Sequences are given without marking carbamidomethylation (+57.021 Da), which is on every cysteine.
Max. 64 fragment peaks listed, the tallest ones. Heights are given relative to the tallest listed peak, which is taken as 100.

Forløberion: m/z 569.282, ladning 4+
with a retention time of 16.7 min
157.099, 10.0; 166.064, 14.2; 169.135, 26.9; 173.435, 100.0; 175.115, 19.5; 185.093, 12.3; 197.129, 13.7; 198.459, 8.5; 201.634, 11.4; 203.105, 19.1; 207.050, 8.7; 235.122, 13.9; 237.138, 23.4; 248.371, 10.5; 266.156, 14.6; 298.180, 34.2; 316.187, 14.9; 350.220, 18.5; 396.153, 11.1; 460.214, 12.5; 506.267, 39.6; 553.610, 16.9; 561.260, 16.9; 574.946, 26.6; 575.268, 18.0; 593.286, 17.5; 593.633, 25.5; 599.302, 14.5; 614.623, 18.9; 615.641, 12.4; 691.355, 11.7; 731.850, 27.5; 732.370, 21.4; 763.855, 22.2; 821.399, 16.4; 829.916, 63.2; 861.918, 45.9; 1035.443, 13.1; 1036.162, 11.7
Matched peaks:
| m/z | ion |
|---|---|
| 201.634 | y3^2 |
| 266.156 | y4^2 |
| 763.855 | y13^2 |
| 861.918 | y15^2 |
| 574.946 | y15^3 |
| 691.355 | y18^3 |
| 203.105 | b2 |
| 316.187 | b3 |
| 731.850 | y13-CH4SO^2 |
| 829.916 | y15-CH4SO^2 |
| 185.093 | b2-H2O |
| 298.180 | b3-H2O |
| 350.220 | int(LVH) |
Call: TTLVHPVTSSHSHM[Oxidation]PDEARR
Confidence: high, 90%
PTMs: oxidation on M14; Calculated mass: 2273.0971 Da; Bonds covered: 6 of 19; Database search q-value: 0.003; Protein match: Cys/Met metabolism PLP-dependent enzyme (HMPREF0397_2021, D5RFN6); Taxon: Fusobacterium nucleatum; Observed mass: 2273.099 Da; Order not fixed by the main ion series: V4-H5, P6-V7, T8-D16, A18-R20

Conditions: Sample organism: Fusobacterium nucleatum subsp. nucleatum ATCC 23726. Recorded for this sample: strain: ATCC 23726. Cleavage enzyme: trypsin. MS instrument: Orbitrap Fusion | fragmentation: HCD.